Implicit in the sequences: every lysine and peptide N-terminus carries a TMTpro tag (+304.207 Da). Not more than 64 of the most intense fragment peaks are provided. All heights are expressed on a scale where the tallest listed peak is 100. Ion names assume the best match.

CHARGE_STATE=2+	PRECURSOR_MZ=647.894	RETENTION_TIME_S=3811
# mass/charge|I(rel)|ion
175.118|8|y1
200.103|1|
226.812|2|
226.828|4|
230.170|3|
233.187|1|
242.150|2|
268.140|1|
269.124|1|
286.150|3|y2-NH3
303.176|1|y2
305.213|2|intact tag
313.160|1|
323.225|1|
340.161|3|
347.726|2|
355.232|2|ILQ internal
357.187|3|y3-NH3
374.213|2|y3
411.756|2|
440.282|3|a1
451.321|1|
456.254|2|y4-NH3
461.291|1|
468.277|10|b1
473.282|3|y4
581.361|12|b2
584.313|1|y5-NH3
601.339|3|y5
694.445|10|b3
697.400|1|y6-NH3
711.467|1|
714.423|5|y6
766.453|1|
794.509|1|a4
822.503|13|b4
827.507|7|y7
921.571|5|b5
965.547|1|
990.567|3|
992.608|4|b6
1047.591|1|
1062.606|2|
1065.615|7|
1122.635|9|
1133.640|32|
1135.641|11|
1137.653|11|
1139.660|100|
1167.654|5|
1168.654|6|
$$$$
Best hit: YILQVAQR
Posterior probability: 99%
Modified residues: only the fixed ones
Chemical formula: C53[13C]7H100N14[15N]2O15
Theoretical neutral mass: 1293.7730 Da
Intensity explained: 31%
Bonds covered: 7 of 7
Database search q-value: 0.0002
Order not shown by the fragments: none

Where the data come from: Peptides were produced with trypsin as the protease. The spectra were recorded on Orbitrap Fusion Lumos.